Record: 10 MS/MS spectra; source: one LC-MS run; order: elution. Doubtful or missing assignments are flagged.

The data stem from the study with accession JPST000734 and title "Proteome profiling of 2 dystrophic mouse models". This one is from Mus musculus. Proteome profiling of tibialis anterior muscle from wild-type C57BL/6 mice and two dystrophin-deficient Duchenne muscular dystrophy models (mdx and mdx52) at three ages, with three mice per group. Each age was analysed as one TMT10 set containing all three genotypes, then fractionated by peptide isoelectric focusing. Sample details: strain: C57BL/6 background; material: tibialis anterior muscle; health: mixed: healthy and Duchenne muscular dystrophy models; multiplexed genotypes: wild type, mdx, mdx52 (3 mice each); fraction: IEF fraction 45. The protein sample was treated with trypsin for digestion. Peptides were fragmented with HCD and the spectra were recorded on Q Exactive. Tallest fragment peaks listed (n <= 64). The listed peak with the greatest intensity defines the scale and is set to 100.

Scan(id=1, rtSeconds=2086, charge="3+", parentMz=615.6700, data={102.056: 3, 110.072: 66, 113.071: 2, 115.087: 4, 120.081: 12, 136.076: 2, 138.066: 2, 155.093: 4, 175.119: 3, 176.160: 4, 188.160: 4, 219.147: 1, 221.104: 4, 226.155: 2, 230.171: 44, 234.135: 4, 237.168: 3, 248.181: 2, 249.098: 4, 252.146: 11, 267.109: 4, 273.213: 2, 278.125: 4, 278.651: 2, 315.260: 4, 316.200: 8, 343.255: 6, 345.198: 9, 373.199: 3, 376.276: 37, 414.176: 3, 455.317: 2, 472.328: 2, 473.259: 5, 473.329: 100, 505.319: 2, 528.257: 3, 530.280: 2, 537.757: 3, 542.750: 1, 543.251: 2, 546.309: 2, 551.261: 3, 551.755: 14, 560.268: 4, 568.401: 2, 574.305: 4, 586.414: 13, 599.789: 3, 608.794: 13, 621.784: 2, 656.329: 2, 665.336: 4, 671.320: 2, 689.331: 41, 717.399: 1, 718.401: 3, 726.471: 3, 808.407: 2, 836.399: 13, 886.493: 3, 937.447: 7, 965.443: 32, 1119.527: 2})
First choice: [+229.1629]-DQTDFEHRIPK[+229.1629] isolated at M+1
P(correct): 90%
Competing matches: none in contention
Formula: C76[13C]8H132N20[15N]2O24; Calculated mass: 1842.9994 Da; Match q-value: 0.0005
Peak annotations:
mz,ion
102.056,Imm-E
110.072,Imm-H
120.081,Imm-F
230.171,tag ion
237.168,y2++
249.098,internal EH-H2O
267.109,internal EH
345.198,b1+
376.276,y1+
414.176,internal FEH
455.317,y2-H2O+
473.259,b2+
473.329,y2+
542.750,b7-H2O++
543.251,b7-H2O++ 13C
546.309,a3+
551.755,b7++
568.401,y3-H2O+
574.305,b3+
586.414,y3+
671.320,b4-H2O+
689.331,b4+
808.407,a5+
836.399,b5+
937.447,a6+
965.443,b6+

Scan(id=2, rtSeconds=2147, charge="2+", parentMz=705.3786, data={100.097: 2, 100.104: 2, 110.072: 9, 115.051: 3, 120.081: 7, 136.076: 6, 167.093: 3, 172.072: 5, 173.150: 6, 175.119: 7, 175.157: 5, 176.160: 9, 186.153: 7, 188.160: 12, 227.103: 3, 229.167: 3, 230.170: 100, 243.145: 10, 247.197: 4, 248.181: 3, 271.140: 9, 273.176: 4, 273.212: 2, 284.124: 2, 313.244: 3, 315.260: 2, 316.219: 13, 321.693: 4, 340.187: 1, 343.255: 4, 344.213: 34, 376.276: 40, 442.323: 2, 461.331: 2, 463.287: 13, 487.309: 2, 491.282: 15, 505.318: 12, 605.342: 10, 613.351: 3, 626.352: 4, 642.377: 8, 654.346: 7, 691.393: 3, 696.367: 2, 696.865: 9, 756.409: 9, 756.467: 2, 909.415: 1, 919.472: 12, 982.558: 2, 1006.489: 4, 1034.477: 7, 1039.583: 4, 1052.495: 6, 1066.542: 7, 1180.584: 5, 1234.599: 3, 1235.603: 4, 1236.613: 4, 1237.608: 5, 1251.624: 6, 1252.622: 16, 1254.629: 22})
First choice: [+229.1629]-NFYD[-18.0106]GPEK[+229.1629]
P(correct): 85%
Competing matches: none of these [15%]
Formula: C60[13C]8H98N12[15N]2O18; Calculated mass: 1408.7393 Da; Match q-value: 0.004
Peak annotations:
mz,ion
120.081,Imm-F
136.076,Imm-Y
230.170,tag ion
284.124,internal GPE
316.219,a1+
344.213,b1+
376.276,y1+
463.287,a2+
487.309,y2-H2O+
491.282,b2+
505.318,y2+
626.352,a3+
654.346,b3+
696.367,parent-H2O++
696.865,parent-NH3++
756.409,y5+
919.472,y6+
1006.489,a7+
1034.477,b7+
1066.542,y7+

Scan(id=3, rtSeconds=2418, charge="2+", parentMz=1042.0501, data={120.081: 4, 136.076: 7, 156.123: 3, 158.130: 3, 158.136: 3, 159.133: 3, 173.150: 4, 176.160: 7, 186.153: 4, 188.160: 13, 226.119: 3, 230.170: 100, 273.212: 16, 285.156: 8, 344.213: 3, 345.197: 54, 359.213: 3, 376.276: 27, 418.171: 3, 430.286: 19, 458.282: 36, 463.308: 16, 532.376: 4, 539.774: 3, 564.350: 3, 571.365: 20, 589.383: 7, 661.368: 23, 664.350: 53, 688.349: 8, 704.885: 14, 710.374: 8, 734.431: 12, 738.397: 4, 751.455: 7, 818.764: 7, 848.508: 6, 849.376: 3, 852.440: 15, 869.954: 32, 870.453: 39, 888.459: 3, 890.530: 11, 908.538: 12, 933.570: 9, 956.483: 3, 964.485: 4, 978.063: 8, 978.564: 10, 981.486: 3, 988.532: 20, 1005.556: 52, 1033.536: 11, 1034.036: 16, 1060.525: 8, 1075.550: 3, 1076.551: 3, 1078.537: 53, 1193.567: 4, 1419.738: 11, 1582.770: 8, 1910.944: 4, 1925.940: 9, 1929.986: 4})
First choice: [+229.1629]-DILYRDPENGW[+31.9898]SK[+229.1629]
P(correct): 90%
Competing matches: none in contention
Formula: C87[13C]8H145N21[15N]2O29; Calculated mass: 2082.0788 Da; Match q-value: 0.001
Peak annotations:
mz,ion
136.076,Imm-Y
230.170,tag ion
345.197,b1+
376.276,y1+
430.286,a2+
458.282,b2+
463.308,y2+
539.774,y7++
571.365,b3+
664.350,y3-NH3+
734.431,b4+
738.397,y4+
852.440,y5+
869.954,y12++
870.453,y12++ 13C
890.530,b5+
981.486,y6+
988.532,b6-NH3+
1005.556,b6+
1033.536,parent-NH3++
1034.036,parent-NH3++ 13C
1060.525,y7-H2O+
1078.537,y7+
1193.567,y8+

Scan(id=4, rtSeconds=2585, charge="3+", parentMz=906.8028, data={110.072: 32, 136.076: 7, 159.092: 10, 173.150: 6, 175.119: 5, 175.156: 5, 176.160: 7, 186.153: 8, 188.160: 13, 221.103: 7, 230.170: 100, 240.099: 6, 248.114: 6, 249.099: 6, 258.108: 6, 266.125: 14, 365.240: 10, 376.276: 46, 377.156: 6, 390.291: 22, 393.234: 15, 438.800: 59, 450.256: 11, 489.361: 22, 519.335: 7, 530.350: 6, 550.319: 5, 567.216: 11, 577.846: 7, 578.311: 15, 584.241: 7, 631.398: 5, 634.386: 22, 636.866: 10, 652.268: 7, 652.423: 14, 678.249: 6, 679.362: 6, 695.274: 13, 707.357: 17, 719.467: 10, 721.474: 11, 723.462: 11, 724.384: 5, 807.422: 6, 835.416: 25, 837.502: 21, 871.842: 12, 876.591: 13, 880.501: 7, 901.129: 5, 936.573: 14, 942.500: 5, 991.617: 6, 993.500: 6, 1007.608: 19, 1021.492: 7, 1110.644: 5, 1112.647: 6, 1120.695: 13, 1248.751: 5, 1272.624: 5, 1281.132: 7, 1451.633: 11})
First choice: [+229.1629]-YGQEQWEEGDLYDK[+229.1629]E[+14.0157]K[+229.1629]
P(correct): 90%
Competing matches: none in contention
Formula: C114[13C]12H187N24[15N]3O39; Calculated mass: 2717.3793 Da; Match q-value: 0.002
Peak annotations:
mz,ion
136.076,Imm-Y
159.092,Imm-W
230.170,tag ion
365.240,a1+
376.276,y1+
393.234,b1+
438.800,y3++
450.256,b2+
519.335,y2+
550.319,a3+
577.846,y5++
578.311,b3+
634.386,y6++
679.362,a4+
707.357,b4+
807.422,a5+
835.416,b5+
876.591,y3+
901.129,parent-NH3+++
942.500,y11++
991.617,y4+
993.500,a6+
1021.492,b6+
1451.633,b10+

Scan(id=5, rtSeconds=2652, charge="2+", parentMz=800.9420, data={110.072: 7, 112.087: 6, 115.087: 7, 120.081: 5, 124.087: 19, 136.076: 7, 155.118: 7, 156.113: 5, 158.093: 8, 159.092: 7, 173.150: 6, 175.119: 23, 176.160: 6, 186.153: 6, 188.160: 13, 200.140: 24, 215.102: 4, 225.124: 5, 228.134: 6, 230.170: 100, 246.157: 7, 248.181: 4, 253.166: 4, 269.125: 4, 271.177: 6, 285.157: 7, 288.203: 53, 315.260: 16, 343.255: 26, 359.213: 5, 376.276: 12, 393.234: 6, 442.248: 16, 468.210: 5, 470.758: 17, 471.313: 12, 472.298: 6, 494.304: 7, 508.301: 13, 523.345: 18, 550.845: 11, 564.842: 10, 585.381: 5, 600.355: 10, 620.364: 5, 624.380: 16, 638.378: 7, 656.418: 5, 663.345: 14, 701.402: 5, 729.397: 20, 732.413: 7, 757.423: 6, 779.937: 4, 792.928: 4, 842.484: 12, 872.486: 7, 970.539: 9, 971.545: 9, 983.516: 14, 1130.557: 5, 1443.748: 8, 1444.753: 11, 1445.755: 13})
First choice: [+229.1629]-LQQ[+0.9840]AVAELEVDR
P(correct): 60%
Competing matches: [+229.1629]-LQ[+0.9840]QAVAELEVDR [5%]; none of these [35%]
Peak annotations, taking the likeliest candidate:
mz,ion
112.087,Imm-R-NH3
158.093,y1-NH3+
175.119,y1+
230.170,tag ion
315.260,a1+
343.255,b1+
471.313,b2+
600.355,b3+
970.539,b7+
971.545,b7+ 13C
983.516,y9-H2O+

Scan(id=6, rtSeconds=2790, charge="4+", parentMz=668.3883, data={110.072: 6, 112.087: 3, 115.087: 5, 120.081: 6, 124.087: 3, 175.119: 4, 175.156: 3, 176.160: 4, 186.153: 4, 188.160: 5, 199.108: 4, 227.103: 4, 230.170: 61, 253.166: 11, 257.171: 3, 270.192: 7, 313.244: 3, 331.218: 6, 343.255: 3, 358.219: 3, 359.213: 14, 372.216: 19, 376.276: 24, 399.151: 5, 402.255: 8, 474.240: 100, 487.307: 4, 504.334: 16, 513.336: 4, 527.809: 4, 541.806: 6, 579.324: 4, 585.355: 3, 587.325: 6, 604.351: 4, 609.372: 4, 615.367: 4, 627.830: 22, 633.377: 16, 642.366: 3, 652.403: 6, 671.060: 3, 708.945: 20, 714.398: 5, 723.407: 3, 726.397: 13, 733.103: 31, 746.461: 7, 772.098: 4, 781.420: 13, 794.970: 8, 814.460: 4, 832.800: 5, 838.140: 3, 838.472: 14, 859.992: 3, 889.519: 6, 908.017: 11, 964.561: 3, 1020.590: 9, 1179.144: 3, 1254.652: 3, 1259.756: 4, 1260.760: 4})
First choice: [+229.1629]-EDLRLPEGDLGK[+229.1629]E[+14.0157]IEQK[+229.1629]
P(correct): 90%
Competing matches: none in contention
Formula: C109[13C]12H203N26[15N]3O37; Calculated mass: 2669.5208 Da; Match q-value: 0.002
Peak annotations:
mz,ion
112.087,Imm-R-NH3
199.108,internal PE-CO
227.103,internal PE
230.170,tag ion
270.192,internal LR
331.218,a1+
359.213,b1+
372.216,b4++
376.276,y1+
399.151,internal PEGD
474.240,b2+
487.307,y2-NH3+
504.334,y2+
541.806,b7++
587.325,b3+
615.367,y3-H2O+
627.830,b9++
633.377,y3+
642.366,b13+++
652.403,y7++
708.945,y8++
726.397,b4-NH3+
733.103,y15+++
746.461,y4+
794.970,y10++
889.519,y5+
908.017,y12++
964.561,y13++
1254.652,b9+

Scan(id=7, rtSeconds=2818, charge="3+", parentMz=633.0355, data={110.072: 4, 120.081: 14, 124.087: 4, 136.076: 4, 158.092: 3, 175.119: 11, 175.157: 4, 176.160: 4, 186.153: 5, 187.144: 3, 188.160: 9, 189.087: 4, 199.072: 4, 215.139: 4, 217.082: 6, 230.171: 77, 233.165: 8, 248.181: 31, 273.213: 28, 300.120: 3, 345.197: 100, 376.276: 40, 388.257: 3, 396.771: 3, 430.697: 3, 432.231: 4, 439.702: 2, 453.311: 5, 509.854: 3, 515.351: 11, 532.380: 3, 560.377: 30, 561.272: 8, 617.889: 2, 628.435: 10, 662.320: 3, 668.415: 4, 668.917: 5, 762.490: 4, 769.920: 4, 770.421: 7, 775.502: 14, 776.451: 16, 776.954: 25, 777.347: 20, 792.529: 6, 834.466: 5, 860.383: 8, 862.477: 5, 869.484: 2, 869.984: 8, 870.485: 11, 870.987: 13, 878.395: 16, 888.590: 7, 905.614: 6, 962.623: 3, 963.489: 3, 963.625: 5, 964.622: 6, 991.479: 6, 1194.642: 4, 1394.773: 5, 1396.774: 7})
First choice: [+229.1629]-N[+0.9840]SETDTIIFIRK[+229.1629] isolated at M+1
P(correct): 90%
Competing matches: none in contention
Formula: C79[13C]8H144N18[15N]2O26; Calculated mass: 1895.0770 Da
Peak annotations:
mz,ion
120.081,Imm-F
187.144,internal TI-CO
189.087,internal SE-CO
199.072,internal SE-H2O
215.139,internal TI
217.082,internal SE
230.171,tag ion
345.197,b1+
376.276,y1+
388.257,y4-NH3++
396.771,y4++
432.231,b2+
453.311,y5++
509.854,y6++
515.351,y2-NH3+
532.380,y2+
560.377,y7++
561.272,b3+
617.889,y8++
628.435,y3-NH3+
662.320,b4+
668.415,y9++
668.917,y9++ 13C
775.502,y4-NH3+
776.451,y11++
776.954,y11++ 13C
777.347,b5+
792.529,y4+
860.383,b6-H2O+
878.395,b6+
888.590,y5-NH3+
905.614,y5+
963.489,a7+
991.479,b7+

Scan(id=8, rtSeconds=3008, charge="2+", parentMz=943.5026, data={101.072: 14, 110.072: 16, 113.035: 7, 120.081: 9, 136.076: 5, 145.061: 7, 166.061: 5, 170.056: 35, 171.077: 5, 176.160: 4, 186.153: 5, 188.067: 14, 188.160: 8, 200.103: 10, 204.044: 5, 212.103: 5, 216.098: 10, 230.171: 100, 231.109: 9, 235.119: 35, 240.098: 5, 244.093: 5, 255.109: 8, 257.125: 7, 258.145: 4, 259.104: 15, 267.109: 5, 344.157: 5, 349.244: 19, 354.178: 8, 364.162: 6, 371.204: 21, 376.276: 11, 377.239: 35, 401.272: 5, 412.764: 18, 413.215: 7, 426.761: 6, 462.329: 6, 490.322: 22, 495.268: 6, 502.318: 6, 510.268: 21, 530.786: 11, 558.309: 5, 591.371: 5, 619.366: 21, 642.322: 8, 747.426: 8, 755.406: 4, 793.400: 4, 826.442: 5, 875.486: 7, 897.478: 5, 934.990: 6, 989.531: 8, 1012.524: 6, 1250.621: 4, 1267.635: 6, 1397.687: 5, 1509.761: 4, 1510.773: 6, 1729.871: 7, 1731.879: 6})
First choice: [+229.1629]-FLEQQNAALAAEVN[-17.0265]R
P(correct): 70%
Competing matches: none of these [30%]
Peak annotations:
mz,ion
101.072,Imm-Q
120.081,Imm-F
230.171,tag ion
255.109,y2-NH3+
257.125,internal NAA
349.244,a1+
354.178,y3-NH3+
371.204,y3+
377.239,b1+
462.329,a2+
490.322,b2+
591.371,a3+
619.366,b3+
642.322,y6+
747.426,b4+
755.406,y7+
826.442,y8+
875.486,b5+
897.478,y9+
934.990,parent-NH3++
989.531,b6+
1250.621,y12-NH3+
1267.635,y12+
1509.761,y14+
1510.773,y14+ 13C

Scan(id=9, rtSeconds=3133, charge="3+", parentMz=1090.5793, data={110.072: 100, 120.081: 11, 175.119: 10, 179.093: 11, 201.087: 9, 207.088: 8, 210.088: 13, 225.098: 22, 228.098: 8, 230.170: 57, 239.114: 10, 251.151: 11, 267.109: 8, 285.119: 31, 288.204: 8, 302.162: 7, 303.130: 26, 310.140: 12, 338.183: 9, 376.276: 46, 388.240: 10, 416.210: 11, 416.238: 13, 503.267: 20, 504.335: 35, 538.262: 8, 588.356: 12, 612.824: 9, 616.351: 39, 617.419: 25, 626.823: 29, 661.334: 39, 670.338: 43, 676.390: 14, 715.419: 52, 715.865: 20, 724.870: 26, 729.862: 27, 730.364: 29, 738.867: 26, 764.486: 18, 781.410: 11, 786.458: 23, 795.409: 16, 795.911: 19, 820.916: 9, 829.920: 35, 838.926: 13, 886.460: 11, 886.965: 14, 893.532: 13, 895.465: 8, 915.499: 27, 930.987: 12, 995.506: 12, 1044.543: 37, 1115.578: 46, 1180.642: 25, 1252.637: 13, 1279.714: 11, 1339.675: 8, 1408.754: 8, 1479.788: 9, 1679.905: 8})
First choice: [+229.1629]-GESLVAEEAHSHLSLAEVGTEEFLQK[+229.1629] isolated at M+1
P(correct): 99%
Competing matches: none in contention
Formula: C138[13C]8H232N34[15N]2O48; Calculated mass: 3267.7029 Da; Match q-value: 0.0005
Peak annotations:
mz,ion
110.072,Imm-H
120.081,Imm-F
201.087,internal AE
207.088,internal HS-H2O
225.098,internal HS
230.170,tag ion
251.151,internal HL
338.183,internal SHL
376.276,y1+
388.240,a2+
416.238,b2+
503.267,b3+
504.335,y2+
588.356,a4+
616.351,b4+
617.419,y3+
626.823,b10++
661.334,b11-H2O++
670.338,b11++
715.419,b5+
729.862,b12-H2O++
730.364,b12-H2O++ 13C
738.867,b12++
764.486,y4+
786.458,b6+
795.409,b13++
795.911,b13++ 13C
829.920,b14-H2O++
838.926,b14++
886.460,b15-H2O++
886.965,b15-H2O++ 13C
893.532,y5+
895.465,b15++
915.499,b7+
930.987,b16++
995.506,b17++
1044.543,b8+
1115.578,b9+
1180.642,y8+
1252.637,b10+
1279.714,y9+
1339.675,b11+
1408.754,y10+
1479.788,y11+
1679.905,y13+

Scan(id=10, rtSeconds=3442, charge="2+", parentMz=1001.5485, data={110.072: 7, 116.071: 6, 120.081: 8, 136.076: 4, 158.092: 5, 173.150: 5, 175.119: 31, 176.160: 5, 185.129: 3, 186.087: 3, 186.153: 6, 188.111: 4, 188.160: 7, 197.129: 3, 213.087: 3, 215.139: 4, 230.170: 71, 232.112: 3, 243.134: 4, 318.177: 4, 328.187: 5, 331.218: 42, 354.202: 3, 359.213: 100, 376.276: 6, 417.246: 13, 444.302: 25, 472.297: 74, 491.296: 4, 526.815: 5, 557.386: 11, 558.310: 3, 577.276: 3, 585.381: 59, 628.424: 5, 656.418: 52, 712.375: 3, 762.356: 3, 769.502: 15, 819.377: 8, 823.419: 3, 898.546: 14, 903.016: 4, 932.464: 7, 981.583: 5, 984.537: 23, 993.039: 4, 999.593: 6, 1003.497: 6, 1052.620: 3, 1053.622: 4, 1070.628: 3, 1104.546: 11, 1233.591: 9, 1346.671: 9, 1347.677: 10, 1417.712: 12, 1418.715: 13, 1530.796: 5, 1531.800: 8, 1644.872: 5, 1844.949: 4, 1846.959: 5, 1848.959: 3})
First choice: [+229.1629]-ELLALETALGGQC[+57.0215]VE[+14.0157]R
P(correct): 90%
Competing matches: none in contention
Formula: C83[13C]4H149N22[15N]O28S; Calculated mass: 2001.0768 Da; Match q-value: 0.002
Peak annotations:
mz,ion
158.092,y1-NH3+
175.119,y1+
185.129,internal LA
186.087,internal GQ
215.139,internal LE-CO
230.170,tag ion
243.134,internal LE
318.177,y2+
331.218,a1+
359.213,b1+
417.246,y3+
444.302,a2+
472.297,b2+
557.386,a3+
577.276,y4+
585.381,b3+
628.424,a4+
656.418,b4+
762.356,y6+
769.502,b5+
819.377,y7+
898.546,b6+
932.464,y8+
981.583,b7-H2O+
993.039,parent-NH3++
999.593,b7+
1003.497,y9+
1052.620,b8-H2O+
1053.622,b8-H2O+ 13C
1070.628,b8+
1104.546,y10+
1233.591,y11+
1346.671,y12+
1347.677,y12+ 13C
1417.712,y13+
1418.715,y13+ 13C
1530.796,y14+
1531.800,y14+ 13C